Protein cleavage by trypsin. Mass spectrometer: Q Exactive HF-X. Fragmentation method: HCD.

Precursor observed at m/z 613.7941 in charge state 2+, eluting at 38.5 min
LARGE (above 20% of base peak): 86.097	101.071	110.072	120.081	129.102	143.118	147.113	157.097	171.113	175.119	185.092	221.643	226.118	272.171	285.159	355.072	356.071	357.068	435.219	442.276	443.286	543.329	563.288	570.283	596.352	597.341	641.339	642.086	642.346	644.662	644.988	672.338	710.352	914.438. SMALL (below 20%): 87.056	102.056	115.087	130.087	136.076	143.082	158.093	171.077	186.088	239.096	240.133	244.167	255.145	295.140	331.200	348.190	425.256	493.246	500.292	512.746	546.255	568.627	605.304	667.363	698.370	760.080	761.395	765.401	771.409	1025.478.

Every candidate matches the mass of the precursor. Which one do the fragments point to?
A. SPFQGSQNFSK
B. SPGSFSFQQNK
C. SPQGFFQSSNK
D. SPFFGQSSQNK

Choice C, SPQGFFQSSNK. Matched b and y ions stand at 4 for A, 4 for B, 8 for C and 4 for D.

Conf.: very high
Identified fragments:
- imm. N, 87.06
- imm. Q, 101.07
- imm. F, 120.08
- y1-H2O, 129.10
- y1-NH3, 130.09
- y1, 147.11
- a2, 157.10
- b2, 185.09
- a3, 285.16
- b3-H2O, 295.14
- y3, 348.19
- y4, 435.22
- y9-H2O++, 512.75
- y5-NH3, 546.26
- y5, 563.29
- y10++, 570.28
- y6, 710.35
- y8, 914.44
- y9-NH3, 1025.48